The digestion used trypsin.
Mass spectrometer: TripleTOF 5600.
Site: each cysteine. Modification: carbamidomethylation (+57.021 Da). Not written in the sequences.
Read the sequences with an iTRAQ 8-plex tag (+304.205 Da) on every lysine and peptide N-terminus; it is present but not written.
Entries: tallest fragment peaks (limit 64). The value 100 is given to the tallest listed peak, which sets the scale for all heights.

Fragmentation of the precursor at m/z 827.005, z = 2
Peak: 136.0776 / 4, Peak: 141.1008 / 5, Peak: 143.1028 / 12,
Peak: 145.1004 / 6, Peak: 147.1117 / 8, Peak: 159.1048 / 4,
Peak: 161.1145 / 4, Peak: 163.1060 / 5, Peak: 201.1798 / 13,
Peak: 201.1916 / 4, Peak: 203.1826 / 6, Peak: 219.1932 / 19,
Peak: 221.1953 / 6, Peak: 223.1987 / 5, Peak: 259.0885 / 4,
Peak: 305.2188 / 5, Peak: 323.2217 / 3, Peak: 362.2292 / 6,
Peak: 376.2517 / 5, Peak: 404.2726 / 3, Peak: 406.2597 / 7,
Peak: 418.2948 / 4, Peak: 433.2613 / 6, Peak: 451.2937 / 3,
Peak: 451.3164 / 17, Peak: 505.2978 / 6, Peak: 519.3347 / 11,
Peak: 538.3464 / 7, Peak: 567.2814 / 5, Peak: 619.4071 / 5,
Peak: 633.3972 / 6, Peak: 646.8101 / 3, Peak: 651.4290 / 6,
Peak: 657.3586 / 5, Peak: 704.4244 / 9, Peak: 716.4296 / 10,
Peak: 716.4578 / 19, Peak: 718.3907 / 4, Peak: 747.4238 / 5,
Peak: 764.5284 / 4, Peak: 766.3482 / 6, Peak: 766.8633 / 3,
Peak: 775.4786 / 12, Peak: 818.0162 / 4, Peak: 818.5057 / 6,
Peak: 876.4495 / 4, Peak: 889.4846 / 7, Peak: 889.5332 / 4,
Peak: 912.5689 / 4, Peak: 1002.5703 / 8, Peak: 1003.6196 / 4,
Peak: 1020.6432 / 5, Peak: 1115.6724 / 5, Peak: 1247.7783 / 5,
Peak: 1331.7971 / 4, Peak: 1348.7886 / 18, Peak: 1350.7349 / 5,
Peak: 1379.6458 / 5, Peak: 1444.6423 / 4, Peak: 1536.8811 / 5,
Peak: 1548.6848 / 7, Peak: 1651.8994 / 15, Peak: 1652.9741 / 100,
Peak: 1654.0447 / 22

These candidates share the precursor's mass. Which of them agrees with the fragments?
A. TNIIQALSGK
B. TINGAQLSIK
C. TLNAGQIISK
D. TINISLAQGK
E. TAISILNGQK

C. The counts of b and y ions that match are 5 for A, 9 for B, 12 for C, 6 for D and 3 for E.

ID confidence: near certain, 99%
Annotation: 451.3164 (y1), 538.3464 (y2), 651.4290 (y3), 764.5284 (y4), 1020.6432 (y7), 1247.7783 (y9), 406.2597 (b1), 519.3347 (b2), 633.3972 (b3), 704.4244 (b4), 1002.5703 (b7), 1115.6724 (b8), 1003.6196 (y7-NH3), 818.0162 (p-H2O++), 818.5057 (p-NH3++)